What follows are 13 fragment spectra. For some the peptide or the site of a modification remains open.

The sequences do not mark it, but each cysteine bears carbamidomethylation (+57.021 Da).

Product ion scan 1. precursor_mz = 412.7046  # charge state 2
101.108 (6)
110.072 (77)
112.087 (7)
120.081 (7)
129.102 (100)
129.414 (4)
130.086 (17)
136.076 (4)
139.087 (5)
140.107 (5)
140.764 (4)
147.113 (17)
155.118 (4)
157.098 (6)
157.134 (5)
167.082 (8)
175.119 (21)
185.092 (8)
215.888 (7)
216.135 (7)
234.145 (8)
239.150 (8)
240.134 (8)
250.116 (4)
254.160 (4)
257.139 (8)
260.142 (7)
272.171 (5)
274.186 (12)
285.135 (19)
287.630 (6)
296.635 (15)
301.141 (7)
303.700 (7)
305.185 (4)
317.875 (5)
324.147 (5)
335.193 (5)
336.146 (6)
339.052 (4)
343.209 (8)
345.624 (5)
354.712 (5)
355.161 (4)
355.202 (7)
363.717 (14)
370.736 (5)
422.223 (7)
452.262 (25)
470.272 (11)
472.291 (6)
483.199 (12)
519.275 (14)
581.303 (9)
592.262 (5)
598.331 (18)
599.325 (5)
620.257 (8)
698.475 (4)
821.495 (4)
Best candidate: none found
Precursor neutral mass: 823.395 Da

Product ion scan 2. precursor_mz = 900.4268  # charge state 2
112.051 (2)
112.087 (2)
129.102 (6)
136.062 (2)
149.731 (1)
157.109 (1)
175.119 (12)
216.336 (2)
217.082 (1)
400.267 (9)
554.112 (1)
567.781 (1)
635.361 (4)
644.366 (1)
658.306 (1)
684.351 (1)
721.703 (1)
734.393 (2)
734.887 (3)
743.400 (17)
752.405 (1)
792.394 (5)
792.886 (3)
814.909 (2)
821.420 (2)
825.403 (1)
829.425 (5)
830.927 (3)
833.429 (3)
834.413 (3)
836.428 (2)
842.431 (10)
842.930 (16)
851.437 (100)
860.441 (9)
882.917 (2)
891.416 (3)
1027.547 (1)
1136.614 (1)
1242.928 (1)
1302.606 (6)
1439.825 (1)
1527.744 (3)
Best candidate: unknown
Precursor neutral mass: 1798.839 Da

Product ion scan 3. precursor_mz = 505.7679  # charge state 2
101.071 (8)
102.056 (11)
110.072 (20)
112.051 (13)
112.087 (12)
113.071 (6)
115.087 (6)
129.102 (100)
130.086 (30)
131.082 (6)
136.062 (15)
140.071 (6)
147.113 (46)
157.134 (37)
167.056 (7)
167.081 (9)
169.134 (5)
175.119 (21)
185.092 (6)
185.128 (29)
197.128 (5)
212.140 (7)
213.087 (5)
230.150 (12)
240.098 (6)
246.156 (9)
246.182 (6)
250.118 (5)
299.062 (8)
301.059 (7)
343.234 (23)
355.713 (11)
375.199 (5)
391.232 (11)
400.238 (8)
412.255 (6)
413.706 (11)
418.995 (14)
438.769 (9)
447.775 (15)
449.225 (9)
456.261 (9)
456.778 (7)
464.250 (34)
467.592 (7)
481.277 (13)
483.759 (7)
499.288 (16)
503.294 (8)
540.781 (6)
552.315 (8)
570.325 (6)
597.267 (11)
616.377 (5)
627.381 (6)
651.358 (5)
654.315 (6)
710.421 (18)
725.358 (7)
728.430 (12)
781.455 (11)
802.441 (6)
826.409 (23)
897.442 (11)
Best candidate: LATKSS(+79.97)PVK (probable, 90%); else LATKS(+79.97)SPVK (unlikely, 10%)
The peaks do not settle the modification site.
Calculated monoisotopic mass: 1009.5209 Da
Error: +0.3 ppm
Source protein: DNA ligase 3 (LIG3, P49916)
Location: 908-916
Taxon: Homo sapiens
Precursor neutral mass: 1009.521 Da
Annotation (top candidate):
mz,ion
147.11,y1
246.18,y2
343.23,y3
597.27,y5
725.36,y6
826.41,y7
413.71,y7²⁺
897.44,y8
449.23,y8²⁺
185.13,b2
129.10,y1-H2O
130.09,y1-NH3
412.26,y4-H3PO4
499.29,y5-H3PO4
627.38,y6-H3PO4
728.43,y7-H3PO4
400.24,y8-H3PO4²⁺
570.33,b6-H3PO4
157.13,a2
456.78,p-H3PO4²⁺

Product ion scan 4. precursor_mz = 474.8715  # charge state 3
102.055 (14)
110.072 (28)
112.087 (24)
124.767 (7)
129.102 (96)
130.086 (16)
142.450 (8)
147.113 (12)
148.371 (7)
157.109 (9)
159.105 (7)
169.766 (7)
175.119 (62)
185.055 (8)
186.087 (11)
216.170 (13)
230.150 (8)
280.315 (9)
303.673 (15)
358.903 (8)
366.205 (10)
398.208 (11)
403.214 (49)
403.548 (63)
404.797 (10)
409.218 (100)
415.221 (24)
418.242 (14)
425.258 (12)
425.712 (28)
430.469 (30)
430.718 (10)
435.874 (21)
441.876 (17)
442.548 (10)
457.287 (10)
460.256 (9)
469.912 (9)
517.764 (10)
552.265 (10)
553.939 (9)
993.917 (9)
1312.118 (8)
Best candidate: unknown
Precursor neutral mass: 1421.593 Da

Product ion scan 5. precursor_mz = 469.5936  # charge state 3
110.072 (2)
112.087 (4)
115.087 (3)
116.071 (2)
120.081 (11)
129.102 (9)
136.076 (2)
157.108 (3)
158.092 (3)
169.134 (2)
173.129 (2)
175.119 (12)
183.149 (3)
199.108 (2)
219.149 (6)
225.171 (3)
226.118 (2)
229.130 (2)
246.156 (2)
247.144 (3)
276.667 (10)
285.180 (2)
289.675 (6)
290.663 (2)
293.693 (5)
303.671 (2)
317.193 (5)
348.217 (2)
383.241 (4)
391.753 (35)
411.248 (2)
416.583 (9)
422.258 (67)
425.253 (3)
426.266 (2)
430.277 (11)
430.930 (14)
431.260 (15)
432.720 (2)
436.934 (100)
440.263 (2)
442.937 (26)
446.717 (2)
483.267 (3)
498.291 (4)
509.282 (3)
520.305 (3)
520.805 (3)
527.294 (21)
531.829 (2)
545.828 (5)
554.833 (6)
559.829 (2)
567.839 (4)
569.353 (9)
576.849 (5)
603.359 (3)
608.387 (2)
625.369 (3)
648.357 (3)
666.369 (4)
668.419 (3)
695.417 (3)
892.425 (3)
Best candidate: RLSTS(+79.97)PVRLAAR (probable, 95%)
Calculated monoisotopic mass: 1405.7555 Da
Error: +2.5 ppm
Source protein: Band 4.1-like protein 3 (EPB41L3, Q9Y2J2)
Location: 758-769
Taxon: Homo sapiens
Precursor neutral mass: 1405.759 Da
Annotation:
mz,ion
175.12,y1
246.16,y2
317.19,y3
430.28,y4
293.69,y5²⁺
391.75,y7²⁺
157.11,y1-H2O
158.09,y1-NH3
229.13,y2-NH3
569.35,y5-NH3
285.18,y5-NH3²⁺
668.42,y6-NH3
383.24,y7-NH3²⁺
426.27,y8-H3PO4²⁺
520.31,y10-H3PO4²⁺
576.85,y11-H3PO4²⁺
440.26,b4-H2O
527.29,b5-H3PO4
567.84,b11-H3PO4²⁺
436.93,p-H3PO4³⁺
608.39,int(PVRLAA)
112.09,imm(R-NH3)
520.81,y10-H3PO4²⁺ 13C

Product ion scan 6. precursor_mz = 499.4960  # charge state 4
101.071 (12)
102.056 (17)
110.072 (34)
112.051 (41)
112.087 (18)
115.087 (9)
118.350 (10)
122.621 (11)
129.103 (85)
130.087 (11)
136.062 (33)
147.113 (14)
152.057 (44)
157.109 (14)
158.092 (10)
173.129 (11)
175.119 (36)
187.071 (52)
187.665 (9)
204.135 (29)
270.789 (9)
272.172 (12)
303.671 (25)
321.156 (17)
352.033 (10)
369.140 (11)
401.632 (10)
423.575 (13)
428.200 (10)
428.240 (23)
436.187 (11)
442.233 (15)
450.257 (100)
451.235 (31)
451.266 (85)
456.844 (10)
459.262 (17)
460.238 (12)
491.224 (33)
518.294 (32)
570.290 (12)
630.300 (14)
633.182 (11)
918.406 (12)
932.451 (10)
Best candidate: no peptide assigned
Precursor neutral mass: 1993.955 Da

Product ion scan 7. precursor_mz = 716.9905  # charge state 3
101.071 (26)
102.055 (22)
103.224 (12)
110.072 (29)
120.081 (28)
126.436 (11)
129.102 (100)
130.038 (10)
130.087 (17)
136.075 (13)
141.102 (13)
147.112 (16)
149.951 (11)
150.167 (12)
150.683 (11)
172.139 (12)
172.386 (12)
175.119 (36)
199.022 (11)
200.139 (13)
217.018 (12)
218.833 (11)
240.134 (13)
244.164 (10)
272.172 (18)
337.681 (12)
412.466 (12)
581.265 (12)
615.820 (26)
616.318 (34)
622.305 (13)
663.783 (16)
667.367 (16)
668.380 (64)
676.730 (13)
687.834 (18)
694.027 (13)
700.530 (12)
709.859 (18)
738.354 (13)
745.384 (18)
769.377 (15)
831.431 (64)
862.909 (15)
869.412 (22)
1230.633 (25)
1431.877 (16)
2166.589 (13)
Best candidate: none found
Precursor neutral mass: 2147.950 Da

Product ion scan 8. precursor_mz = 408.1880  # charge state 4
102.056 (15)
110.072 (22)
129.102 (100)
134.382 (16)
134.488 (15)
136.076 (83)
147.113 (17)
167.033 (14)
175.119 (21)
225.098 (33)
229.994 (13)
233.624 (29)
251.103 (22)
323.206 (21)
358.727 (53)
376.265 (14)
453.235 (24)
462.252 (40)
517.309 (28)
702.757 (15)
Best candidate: not identified
Precursor neutral mass: 1628.723 Da

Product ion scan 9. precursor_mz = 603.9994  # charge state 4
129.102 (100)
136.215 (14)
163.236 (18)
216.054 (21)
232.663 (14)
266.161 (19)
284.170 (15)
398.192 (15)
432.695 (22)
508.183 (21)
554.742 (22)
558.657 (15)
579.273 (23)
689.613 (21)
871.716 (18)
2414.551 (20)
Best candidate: no confident match
Precursor neutral mass: 2411.968 Da

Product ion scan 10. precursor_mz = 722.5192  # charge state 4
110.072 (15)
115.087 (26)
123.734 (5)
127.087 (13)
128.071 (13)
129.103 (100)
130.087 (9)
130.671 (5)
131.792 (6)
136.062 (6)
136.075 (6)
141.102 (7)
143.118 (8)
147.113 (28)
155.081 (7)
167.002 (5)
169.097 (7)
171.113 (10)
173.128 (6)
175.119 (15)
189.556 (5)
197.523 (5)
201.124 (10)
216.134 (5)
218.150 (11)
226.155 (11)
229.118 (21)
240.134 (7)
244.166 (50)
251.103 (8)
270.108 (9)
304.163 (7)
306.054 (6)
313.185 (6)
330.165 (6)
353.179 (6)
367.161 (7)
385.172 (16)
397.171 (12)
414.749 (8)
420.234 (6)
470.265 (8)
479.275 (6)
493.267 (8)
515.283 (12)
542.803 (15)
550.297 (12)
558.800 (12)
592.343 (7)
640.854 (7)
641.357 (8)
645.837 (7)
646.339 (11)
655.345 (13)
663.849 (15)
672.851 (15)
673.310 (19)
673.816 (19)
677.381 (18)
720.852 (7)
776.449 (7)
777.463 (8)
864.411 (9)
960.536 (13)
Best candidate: no peptide assigned
Precursor neutral mass: 2886.048 Da

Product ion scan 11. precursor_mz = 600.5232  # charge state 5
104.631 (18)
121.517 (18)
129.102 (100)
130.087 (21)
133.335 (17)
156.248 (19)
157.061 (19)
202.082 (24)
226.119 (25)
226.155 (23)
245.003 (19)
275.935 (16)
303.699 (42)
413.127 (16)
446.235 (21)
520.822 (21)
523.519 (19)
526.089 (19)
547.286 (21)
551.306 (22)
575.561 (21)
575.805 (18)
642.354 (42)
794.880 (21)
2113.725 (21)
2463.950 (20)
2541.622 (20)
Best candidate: unknown
Precursor neutral mass: 2997.580 Da

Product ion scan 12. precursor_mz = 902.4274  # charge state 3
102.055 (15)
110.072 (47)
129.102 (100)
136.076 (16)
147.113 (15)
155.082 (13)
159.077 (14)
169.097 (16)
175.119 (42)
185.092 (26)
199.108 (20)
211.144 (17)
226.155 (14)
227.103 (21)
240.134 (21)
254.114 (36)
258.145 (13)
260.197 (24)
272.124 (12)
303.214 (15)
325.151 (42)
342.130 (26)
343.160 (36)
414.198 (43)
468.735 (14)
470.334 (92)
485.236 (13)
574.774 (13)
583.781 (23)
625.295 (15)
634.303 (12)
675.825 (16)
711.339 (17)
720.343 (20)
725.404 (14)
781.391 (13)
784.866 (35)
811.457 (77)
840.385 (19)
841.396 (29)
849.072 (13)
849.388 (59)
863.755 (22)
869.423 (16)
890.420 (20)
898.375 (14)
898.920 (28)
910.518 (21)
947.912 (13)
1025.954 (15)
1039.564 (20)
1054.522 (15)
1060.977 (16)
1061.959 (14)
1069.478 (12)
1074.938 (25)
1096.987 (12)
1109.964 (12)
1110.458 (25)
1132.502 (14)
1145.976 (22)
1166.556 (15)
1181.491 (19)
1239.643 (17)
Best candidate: RKVS(+79.97)GDSSHTETTAEEVPEDPLLK (possible, 45%); else RKVSGDSS(+79.97)HTETTAEEVPEDPLLK (unlikely, 30%); else RKVSGDS(+79.97)SHTETTAEEVPEDPLLK (unlikely, 25%)
The peaks do not settle the modification site.
Source protein: BCL-6 corepressor (BCOR, Q6W2J9)
Location: 1136-1159
Taxon: Homo sapiens
Precursor neutral mass: 2704.260 Da
Annotation (top candidate):
mz,ion
147.11,y1
260.20,y2
470.33,y4
811.46,y7
910.52,y8
1039.56,y9
1239.64,y11
898.38,b16²⁺
947.91,b17²⁺
129.10,y1-H2O
468.74,b9-H3PO4²⁺
1166.56,b11-H3PO4
583.78,b11-H3PO4²⁺
634.30,b12-H3PO4²⁺
720.34,b14-H3PO4²⁺
784.87,b15-H3PO4²⁺
849.39,b16-H3PO4²⁺
898.92,b17-H3PO4²⁺
1069.48,b20-H3PO4²⁺
1109.96,b20-NH3²⁺
342.13,int(PED)
102.06,imm(E)
110.07,imm(H)
1110.46,b20-NH3²⁺ 13C

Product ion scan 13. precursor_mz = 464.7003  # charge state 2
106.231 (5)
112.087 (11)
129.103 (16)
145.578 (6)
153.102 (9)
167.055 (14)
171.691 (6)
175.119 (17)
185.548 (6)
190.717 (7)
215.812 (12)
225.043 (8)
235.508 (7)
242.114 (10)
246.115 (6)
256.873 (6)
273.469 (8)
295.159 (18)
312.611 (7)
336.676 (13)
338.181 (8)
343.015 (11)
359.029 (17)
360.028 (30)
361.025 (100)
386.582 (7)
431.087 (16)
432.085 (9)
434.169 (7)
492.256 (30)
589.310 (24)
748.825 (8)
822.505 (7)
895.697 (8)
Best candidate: TGT(+79.97)PPGYR (probable, 90%); else T(+79.97)GTPPGYR (unlikely, 10%)
The peaks do not settle the modification site.
Calculated monoisotopic mass: 927.3851 Da
Error: +1.0 ppm
Source protein: Atrophin-1 (ATN1, P54259)
Location: 667-674
Taxon: Homo sapiens
Precursor neutral mass: 927.386 Da
Annotation (top candidate):
mz,ion
175.12,y1
338.18,y2
492.26,y4
589.31,y5
295.16,y5²⁺
336.68,y6-H3PO4²⁺
242.11,b3-H3PO4
112.09,imm(R-NH3)

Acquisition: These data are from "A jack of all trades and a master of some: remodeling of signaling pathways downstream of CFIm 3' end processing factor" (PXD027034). In terms of species, the sample is from Homo sapiens. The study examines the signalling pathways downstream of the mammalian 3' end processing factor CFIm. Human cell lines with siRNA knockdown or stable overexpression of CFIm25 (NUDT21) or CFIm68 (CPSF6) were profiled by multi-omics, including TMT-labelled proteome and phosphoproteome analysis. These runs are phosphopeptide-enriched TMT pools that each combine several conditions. Instrument for these spectra: Q Exactive HF.